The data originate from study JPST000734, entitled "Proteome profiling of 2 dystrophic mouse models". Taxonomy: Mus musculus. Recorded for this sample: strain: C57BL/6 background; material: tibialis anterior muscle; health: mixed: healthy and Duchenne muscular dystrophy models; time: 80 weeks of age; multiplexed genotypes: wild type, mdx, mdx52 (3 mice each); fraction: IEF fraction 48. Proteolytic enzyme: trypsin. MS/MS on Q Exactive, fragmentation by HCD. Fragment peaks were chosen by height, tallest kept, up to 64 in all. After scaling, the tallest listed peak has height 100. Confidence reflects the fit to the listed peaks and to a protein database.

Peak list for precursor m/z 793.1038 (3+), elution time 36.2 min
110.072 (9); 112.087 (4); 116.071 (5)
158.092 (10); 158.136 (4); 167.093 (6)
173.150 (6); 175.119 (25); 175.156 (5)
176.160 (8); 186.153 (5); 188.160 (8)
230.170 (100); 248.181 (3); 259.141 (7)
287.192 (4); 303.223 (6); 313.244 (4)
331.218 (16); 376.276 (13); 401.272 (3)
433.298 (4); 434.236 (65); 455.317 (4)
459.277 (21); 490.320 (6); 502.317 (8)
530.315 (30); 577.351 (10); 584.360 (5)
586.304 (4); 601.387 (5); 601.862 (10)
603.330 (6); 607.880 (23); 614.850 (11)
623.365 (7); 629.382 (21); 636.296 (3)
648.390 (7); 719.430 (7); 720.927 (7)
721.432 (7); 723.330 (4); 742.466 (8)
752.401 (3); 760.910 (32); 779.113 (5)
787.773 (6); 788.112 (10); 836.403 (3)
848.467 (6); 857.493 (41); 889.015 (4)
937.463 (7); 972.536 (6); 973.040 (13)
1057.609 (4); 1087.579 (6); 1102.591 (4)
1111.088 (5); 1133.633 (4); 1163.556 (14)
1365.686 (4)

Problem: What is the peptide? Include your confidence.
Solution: (tmt)-TQAVLDK(tmt)PETLSSDASTR (0.99)

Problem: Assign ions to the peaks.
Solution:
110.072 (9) unknown; 112.087 (4) R-NH3 immonium; 116.071 (5) unknown
158.092 (10) y1-NH3; 158.136 (4) unknown; 167.093 (6) unknown
173.150 (6) unknown; 175.119 (25) y1; 175.156 (5) unknown
176.160 (8) unknown; 186.153 (5) unknown; 188.160 (8) unknown
230.170 (100) intact tag; 248.181 (3) unknown; 259.141 (7) y2-NH3
287.192 (4) unknown; 303.223 (6) a1; 313.244 (4) unknown
331.218 (16) b1; 376.276 (13) unknown; 401.272 (3) unknown
433.298 (4) unknown; 434.236 (65) y4; 455.317 (4) internal-K(tmt)P
459.277 (21) b2; 490.320 (6) unknown; 502.317 (8) a3
530.315 (30) b3; 577.351 (10) unknown; 584.360 (5) internal-K(tmt)PE
586.304 (4) unknown; 601.387 (5) a4; 601.862 (10) unknown
603.330 (6) unknown; 607.880 (23) b7++; 614.850 (11) unknown
623.365 (7) unknown; 629.382 (21) b4; 636.296 (3) y6
648.390 (7) unknown; 719.430 (7) unknown; 720.927 (7) b9++
721.432 (7) b9++ M+1; 723.330 (4) y7; 742.466 (8) b5
752.401 (3) y12-NH3++; 760.910 (32) y12++; 779.113 (5) unknown
787.773 (6) unknown; 788.112 (10) unknown; 836.403 (3) y8
848.467 (6) unknown; 857.493 (41) b6; 889.015 (4) unknown
937.463 (7) y9; 972.536 (6) b14++; 973.040 (13) b14++ M+1
1057.609 (4) unknown; 1087.579 (6) unknown; 1102.591 (4) unknown
1111.088 (5) unknown; 1133.633 (4) unknown; 1163.556 (14) y11
1365.686 (4) unknown

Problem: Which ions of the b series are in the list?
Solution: b1, b2, b3, b4, b5, b6, b7, b9 and b14.

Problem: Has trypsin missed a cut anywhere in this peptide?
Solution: The peptide contains none.

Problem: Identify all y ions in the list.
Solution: y1, y4, y6, y7, y8, y9, y11 and y12.